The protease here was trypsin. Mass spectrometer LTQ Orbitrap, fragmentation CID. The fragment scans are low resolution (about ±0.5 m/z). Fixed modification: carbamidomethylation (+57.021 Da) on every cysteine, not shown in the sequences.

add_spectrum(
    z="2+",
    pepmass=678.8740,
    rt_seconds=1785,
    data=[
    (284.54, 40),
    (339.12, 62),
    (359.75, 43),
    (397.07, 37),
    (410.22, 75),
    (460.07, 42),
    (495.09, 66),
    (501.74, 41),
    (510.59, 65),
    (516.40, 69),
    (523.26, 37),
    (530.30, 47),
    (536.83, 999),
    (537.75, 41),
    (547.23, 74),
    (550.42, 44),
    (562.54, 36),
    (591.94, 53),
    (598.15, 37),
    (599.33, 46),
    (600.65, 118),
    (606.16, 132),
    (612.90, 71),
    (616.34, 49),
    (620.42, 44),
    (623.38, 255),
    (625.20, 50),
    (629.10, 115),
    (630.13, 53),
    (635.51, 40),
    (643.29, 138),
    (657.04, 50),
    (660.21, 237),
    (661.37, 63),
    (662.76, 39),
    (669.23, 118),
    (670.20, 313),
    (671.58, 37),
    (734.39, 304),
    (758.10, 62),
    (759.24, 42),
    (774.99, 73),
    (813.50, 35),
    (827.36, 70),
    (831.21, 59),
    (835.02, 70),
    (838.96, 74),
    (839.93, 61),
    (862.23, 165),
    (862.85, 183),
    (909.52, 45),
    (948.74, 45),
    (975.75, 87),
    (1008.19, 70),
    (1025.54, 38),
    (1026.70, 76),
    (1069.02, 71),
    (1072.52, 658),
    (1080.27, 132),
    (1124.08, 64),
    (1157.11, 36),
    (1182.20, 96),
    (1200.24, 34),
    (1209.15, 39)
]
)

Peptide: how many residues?
13 residues in total.

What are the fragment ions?
y4 530.30 | y9^2+ 536.83 | y11^2+ 600.65 | b7-NH3 606.16 | b7 623.38 | y5-NH3 660.21 | y5-NH3 13C 661.37 | parent-H2O^2+ 670.20 | y6 734.39 | b9 827.36 | y7 862.23 | y8 975.75 | y9 1072.52

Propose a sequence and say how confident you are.
VGGAPLQGFNQIR
Certainty: confident